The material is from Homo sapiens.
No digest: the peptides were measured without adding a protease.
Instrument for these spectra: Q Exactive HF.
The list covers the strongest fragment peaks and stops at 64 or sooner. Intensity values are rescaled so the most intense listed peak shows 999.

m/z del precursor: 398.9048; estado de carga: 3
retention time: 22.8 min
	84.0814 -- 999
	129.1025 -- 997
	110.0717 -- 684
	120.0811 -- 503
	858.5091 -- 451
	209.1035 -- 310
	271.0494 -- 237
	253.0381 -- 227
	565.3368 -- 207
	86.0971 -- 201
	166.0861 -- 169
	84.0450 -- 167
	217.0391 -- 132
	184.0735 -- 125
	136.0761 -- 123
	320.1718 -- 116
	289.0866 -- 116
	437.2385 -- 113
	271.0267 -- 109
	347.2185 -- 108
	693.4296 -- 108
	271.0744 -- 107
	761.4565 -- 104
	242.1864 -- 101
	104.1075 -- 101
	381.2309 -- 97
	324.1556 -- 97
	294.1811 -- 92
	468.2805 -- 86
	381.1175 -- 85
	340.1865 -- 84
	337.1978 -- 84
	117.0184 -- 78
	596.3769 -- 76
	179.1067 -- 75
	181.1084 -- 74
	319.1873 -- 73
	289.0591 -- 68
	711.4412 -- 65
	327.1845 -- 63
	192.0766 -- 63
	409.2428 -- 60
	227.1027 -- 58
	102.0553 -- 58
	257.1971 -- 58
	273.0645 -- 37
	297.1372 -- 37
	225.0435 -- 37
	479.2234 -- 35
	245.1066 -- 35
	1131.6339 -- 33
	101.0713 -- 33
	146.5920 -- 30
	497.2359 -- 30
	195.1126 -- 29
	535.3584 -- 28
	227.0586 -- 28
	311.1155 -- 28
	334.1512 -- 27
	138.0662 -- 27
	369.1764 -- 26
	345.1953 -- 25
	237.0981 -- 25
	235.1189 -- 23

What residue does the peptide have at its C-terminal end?
F, that is, phenylalanine.

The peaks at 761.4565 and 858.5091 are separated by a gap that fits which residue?
The gap amounts to 97.0526; the matching residue is proline (P) at residue mass 97.0528.

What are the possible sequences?
KAHPPELKKF
Assignment confidence: 0.99
Other candidates: none found

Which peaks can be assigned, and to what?
166.0861: y1+ | 294.1811: y2+ | 535.3584: y4+ | 761.4565: y6+ | 381.2309: y6++ | 858.5091: y7+ | 337.1978: b3+ | 319.1873: b3-H2O+ | 320.1718: b3-NH3+ | 324.1556: int PPE | 340.1865: int PEL | 437.2385: int PPEL | 468.2805: int PELK | 565.3368: int PPELK | 596.3769: int PELKK | 693.4296: int PPELKK | 84.0450: immonium E-H2O | 84.0814: immonium K-NH3 | 86.0971: immonium L/I | 102.0553: immonium E | 110.0717: immonium H | 120.0811: immonium F

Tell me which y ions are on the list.
y1, y2, y4, y6 and y7.

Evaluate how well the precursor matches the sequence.
Error +0.4 ppm vs. calculated m/z 398.9046.

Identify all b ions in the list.
b3.

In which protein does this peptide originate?
Putative small nuclear ribonucleoprotein G-like protein 15 (SNRPGP15, A8MWD9), residues 3 to 12 (shared; other genes: 1).